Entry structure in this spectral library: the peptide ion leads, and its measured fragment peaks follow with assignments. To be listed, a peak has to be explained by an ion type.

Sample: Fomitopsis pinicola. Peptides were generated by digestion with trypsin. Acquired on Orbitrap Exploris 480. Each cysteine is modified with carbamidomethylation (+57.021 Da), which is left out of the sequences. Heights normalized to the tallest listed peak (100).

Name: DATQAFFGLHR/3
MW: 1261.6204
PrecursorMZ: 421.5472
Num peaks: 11
120.081 100 Imm-F
159.076 54 a2
175.119 32 y1
187.072 22 b2
230.114 20 int TQ
312.180 15 y2
425.266 9 y3
482.284 45 y4
629.355 34 y5
776.422 26 y6
847.459 25 y7
Confidence: 99%

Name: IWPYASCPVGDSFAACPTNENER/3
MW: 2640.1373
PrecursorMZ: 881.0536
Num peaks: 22
120.081 48 Imm-F
133.043 20 Imm-C(cam)
136.076 16 Imm-Y
175.119 7 y1
272.177 17 a2
300.171 23 b2
332.160 7 int PYA
369.174 10 int PVGD
418.202 5 y3
430.199 19 y7²⁺
501.207 5 y8-H2O²⁺
510.214 7 y8²⁺
547.246 5 y4
579.226 9 int PYASC
661.290 9 y5
762.341 9 y6
859.390 100 y7
878.386 7 b7
1019.421 40 y8
1090.457 34 y9
1161.497 21 y10
1567.647 5 y14
Confidence: 99%

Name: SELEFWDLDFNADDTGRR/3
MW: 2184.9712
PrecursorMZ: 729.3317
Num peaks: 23
120.081 32 Imm-F
159.092 25 Imm-W
175.119 22 y1
189.087 57 a2
215.140 14 int EL-CO
217.082 100 b2
243.135 29 int EL
312.157 12 b3-H2O
330.167 20 b3
449.181 12 int FWD
459.206 11 b4
489.290 26 y4
526.247 43 y9²⁺
583.762 9 y10²⁺
604.316 16 y5
640.306 48 y11²⁺
689.309 10 y12-NH3²⁺
697.822 28 y12²⁺
790.861 49 y13²⁺
864.394 73 y14²⁺
928.913 31 y15²⁺
985.455 33 y16²⁺
1378.607 9 b11-H2O
Confidence: 99%